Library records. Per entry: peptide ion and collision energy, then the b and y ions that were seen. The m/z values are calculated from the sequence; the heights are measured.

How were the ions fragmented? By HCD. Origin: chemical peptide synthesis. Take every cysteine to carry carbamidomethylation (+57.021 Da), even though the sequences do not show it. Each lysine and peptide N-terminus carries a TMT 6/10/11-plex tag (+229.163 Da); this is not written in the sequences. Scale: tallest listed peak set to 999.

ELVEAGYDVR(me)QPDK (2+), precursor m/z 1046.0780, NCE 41
359.213 999 b1
376.276 559 y1
472.297 659 b2
491.303 40 y2
571.365 420 b3
588.355 450 y3
696.378 20 y10 2+
700.408 420 b4
716.414 100 y4
771.445 150 b5
828.466 200 b6
858.444 40 b13 2+
866.975 30 y13 2+
985.599 440 y6
991.530 60 b7
1106.557 280 b8
1205.625 50 b9
1320.711 40 y9
1391.748 70 y10
1520.791 30 y11
1715.880 40 b13
1732.943 30 y13

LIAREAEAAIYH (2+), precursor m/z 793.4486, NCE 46
156.077 999 y1
319.140 100 y2
343.254 220 b1
442.282 10 b6 2+
456.338 210 b2
506.803 190 b7 2+
527.375 110 b3
542.322 110 b8 2+
577.840 40 b9 2+
683.477 50 b4
812.519 20 b5
883.556 20 b6
1012.599 170 b7
1083.636 120 b8
1154.673 80 b9
1267.757 10 b10

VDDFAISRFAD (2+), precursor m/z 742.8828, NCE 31
329.239 333 b1
444.266 500 b2
559.292 999 b3
567.311 500 b8 2+
640.845 166 b9 2+
676.364 833 b10 2+
777.398 333 b5
890.482 166 b6
926.473 666 y8
1041.500 166 y9
1156.527 166 y10

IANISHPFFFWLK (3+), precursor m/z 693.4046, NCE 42
343.254 320 b1
376.276 979 y1
414.291 270 b2
433.258 290 b6 2+
481.785 70 b7 2+
489.360 799 y2
528.334 999 b3
555.319 140 b8 2+
628.853 40 b9 2+
641.418 579 b4
675.439 549 y3
728.450 959 b5
822.508 300 y4
865.509 170 b6
969.576 180 y5
1116.644 60 y6
1213.697 60 y7

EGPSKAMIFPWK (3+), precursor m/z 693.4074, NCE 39
330.208 130 y3 2+
359.213 240 b1
376.276 490 y1
403.742 30 y4 2+
416.234 120 b2
479.292 190 b5 2+
513.287 10 b3
514.811 430 b6 2+
562.355 230 y2
580.331 979 b7 2+
600.319 30 b4
636.873 679 b8 2+
659.408 999 y3
710.407 450 b9 2+
739.952 20 y8 2+
758.934 10 b10 2+
783.468 20 y9 2+
806.476 330 y4
831.994 40 y10 2+
851.973 30 b11 2+
860.505 120 y11 2+
919.560 70 y5
1028.614 30 b6
1050.601 40 y6
1121.638 40 y7
1159.655 50 b7
1272.739 40 b8
1419.807 30 b9

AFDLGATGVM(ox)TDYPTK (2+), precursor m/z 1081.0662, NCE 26
301.207 212 b1
376.276 272 y1
448.276 151 b2
477.323 30 y2
563.303 939 b3
574.376 878 y3
676.387 272 b4
733.408 212 b5
737.440 999 y4
804.445 303 b6
852.466 121 y5
905.493 182 b7
953.514 121 y6
962.514 182 b8
1061.583 242 b9
1100.550 61 y7
1208.618 61 b10
1256.639 61 y9
1357.687 61 y10
1424.693 212 b12
1485.746 61 y12
1587.756 91 b13
1598.830 91 y13

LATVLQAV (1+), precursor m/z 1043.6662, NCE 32
317.182 10 y3
343.254 320 b1
414.291 390 b2
515.339 849 b3
614.407 999 b4
727.492 789 b5
855.550 639 b6
926.587 280 b7

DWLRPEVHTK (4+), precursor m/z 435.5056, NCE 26
239.165 80 y2 2+
307.695 130 y3 2+
345.197 240 b1
357.229 200 y4 2+
376.276 330 y1
400.734 90 b4 2+
421.566 240 b8 3+
449.261 60 b5 2+
455.249 170 b9 3+
465.608 240 y9 3+
470.277 100 y6 2+
477.323 819 y2
513.782 999 b6 2+
531.276 80 b2
563.316 869 b7 2+
604.869 10 y8 2+
614.382 30 y3
631.846 220 b8 2+
644.361 20 b3
682.370 20 b9 2+